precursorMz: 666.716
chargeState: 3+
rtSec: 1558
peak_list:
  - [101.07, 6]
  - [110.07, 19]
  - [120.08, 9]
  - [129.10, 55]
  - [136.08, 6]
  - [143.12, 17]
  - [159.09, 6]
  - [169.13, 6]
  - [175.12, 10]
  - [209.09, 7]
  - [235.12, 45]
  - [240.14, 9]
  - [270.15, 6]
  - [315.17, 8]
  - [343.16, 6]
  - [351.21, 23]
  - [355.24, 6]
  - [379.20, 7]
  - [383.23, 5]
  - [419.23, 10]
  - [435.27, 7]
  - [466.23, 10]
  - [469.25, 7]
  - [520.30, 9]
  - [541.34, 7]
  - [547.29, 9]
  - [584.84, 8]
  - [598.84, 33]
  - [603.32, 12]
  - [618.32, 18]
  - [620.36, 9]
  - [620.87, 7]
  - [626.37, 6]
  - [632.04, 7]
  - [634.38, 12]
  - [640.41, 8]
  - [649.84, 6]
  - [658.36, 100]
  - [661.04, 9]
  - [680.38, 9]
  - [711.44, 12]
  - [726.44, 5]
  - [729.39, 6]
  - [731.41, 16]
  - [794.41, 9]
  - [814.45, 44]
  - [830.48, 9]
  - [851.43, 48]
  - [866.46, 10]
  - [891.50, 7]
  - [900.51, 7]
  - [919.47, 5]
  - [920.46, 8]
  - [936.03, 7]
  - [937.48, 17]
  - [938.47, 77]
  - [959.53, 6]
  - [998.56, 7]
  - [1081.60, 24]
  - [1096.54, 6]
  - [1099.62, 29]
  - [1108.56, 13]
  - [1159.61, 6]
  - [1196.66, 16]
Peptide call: KADIIVAKAEEVIAQKGQS [secure, 99%]
PTMs: none
Chemical formula: C87H152N24O29
Calculated mass: 1997.1157 Da
Bonds covered: 11 of 18
Protein match: Fructose-like phosphotransferase enzyme IIB component 2 (DEACI_0755, A0A8S0Y1Y5)
Annotation:
101.07 imm. Q
315.17 b3
419.23 y4
541.34 b5
547.29 y5
584.84 b11++
618.32 y6
634.38 b12++
640.41 b6
661.04 precursor-NH3+++
711.44 b7
726.44 b14++
731.41 y7
830.48 y8
891.50 y17-NH3++
959.53 y9
1159.61 y11

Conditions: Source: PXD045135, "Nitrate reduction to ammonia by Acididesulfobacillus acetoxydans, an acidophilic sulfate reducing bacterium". The sample under study is from Acididesulfobacillus acetoxydans. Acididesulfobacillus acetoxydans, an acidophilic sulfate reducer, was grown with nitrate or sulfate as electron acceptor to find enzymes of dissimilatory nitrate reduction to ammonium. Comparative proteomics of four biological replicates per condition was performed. Sample conditions: strain: DSM 29876; material: cells; medium: anoxic basal medium with glycerol and yeast extract; time: mid-exponential phase; treatment: nitrate as electron acceptor (20 mM nitrate). Cleaved with trypsin. Fragmentation was carried out by HCD, with Orbitrap Exploris 480 as the instrument.